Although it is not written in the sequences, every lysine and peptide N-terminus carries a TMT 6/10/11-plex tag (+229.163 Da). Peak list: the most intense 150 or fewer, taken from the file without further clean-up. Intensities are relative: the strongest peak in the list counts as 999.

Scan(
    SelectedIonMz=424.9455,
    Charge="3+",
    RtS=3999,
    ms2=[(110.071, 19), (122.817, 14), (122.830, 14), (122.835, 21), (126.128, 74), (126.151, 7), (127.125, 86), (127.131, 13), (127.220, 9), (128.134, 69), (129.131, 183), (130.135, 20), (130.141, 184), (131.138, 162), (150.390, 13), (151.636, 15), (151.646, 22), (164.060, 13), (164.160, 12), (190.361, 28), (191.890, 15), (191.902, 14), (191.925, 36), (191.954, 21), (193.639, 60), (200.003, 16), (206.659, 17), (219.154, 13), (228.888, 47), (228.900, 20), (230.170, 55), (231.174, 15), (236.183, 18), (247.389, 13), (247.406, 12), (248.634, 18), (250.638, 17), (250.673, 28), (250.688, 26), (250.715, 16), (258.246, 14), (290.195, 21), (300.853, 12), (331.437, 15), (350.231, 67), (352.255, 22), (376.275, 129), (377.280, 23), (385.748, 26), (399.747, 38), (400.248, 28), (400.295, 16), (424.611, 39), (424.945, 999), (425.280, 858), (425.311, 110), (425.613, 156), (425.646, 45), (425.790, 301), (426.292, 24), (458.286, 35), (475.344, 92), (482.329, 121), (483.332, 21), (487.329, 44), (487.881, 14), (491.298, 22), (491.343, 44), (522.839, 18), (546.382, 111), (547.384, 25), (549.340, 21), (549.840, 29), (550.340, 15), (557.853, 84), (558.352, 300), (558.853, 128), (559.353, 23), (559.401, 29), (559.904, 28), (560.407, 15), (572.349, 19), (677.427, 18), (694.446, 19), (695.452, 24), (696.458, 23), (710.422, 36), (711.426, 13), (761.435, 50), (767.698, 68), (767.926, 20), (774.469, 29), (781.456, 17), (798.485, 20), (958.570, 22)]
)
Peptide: RLPMAVK [99%]
Modified residues: only the fixed ones | Elemental formula: C52[13C]8H107N13[15N]2O12S | Calculated monoisotopic mass: 1271.8153 Da | Precursor mass error: -0.5 ppm | Backbone bonds with an ion: 6 of 6 | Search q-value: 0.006 | Protein: Co-chaperonin GroES (groES, A0A0D6U5D8) | Species: Lacticaseibacillus rhamnosus | Residues the ladder does not order: none
Fragment assignments:
m/z 376.28: y1
m/z 475.34: y2
m/z 546.38: y3
m/z 677.43: y4
m/z 774.47: y5
m/z 193.64: b1^2
m/z 798.49: b5
m/z 399.75: b5^2
m/z 482.33: b2-NH3
m/z 290.20: b3-NH3^2
m/z 710.42: b4-NH3
m/z 781.46: b5-NH3
m/z 424.95: prec^3
m/z 230.17: cleaved tag
m/z 126.13: reporter
m/z 127.13: reporter
m/z 127.13: reporter
m/z 128.13: reporter
m/z 129.13: reporter
m/z 130.14: reporter
m/z 130.14: reporter
m/z 131.14: reporter
m/z 231.17: cleaved tag 13C
m/z 377.28: y1 13C
m/z 400.25: b5^2 13C
m/z 425.28: prec^3 13C
m/z 425.61: prec^3 13C2
m/z 483.33: b2-NH3 13C
m/z 547.38: y3 13C
m/z 711.43: b4-NH3 13C

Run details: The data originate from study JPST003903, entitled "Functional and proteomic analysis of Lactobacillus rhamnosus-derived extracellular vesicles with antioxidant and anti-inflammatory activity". Species of origin: Lacticaseibacillus rhamnosus. Vesicles lysed in 8 M urea, reduced with DTT, alkylated with iodoacetamide, trypsin digested, C18 desalted, TMT 6-plex labelled and pooled; nano-LC on PepMap C18 50 cm, 180 min gradient, Orbitrap Exploris 480. The sample: strain: BS-Pro-8 (KCTC 15876BP); material: bacterial vesicles (extracellular vesicles and cell-derived vesicles, pooled); method: TMT 6-plex, nano-LC C18, Orbitrap Exploris 480; tmt channels: extracellular vesicles and cell-derived vesicles. Digestion protease: trypsin. The fragmentation method was HCD.